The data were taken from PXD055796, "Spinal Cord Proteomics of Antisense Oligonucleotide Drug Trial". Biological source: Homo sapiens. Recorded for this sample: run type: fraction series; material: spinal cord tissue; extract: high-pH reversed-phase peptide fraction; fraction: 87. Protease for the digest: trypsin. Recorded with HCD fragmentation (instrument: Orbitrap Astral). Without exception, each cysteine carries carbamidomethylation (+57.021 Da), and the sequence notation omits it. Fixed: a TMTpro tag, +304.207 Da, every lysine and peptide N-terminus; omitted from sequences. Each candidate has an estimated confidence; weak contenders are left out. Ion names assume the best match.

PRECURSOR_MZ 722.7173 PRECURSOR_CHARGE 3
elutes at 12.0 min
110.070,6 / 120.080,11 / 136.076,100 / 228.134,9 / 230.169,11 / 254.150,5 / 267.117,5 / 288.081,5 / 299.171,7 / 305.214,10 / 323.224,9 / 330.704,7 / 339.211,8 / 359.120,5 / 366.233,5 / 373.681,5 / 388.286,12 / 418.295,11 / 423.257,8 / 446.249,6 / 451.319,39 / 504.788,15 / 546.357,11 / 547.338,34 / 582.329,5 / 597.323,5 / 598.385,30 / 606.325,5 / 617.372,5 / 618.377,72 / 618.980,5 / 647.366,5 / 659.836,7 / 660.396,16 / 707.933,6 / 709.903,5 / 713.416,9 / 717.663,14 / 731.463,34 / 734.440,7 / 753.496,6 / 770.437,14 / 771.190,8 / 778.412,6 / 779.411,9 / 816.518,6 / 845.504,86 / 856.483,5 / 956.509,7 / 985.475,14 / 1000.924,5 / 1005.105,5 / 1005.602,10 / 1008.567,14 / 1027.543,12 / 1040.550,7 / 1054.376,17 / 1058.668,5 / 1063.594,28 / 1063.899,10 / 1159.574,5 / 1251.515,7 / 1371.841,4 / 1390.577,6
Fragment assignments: 451.32 = y1 +K, 598.39 = y2 +F, 713.42 = y3 +D, 770.44 = y4 +G, 956.51 = y6 +AD, 1027.54 = y7 +A, 418.30 = b1 +L, 547.34 = b2 +E, 618.38 = b3 +A, 731.46 = b4 +I, 845.50 = b5 +N, 1008.57 = b6 +Y, 228.13 = int IN, 288.08 = int DGD, 299.17 = int AIN, 359.12 = int ADGD, 120.08 = Imm-F, 136.08 = Imm-Y, 305.21 = intact tag
Putative peptide: LEAINYMAADGDFK, probability 0.99
Mods: only the fixed ones
Precursor mass error: -1.1 ppm
Matched intensity: 59%
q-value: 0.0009
Protein match: Galectin-1 (LGALS1, P09382)
Residues: 115-128
Organism: Homo sapiens
Precursor neutral mass: 2165.130 Da
Order not shown by the fragments: A9-D10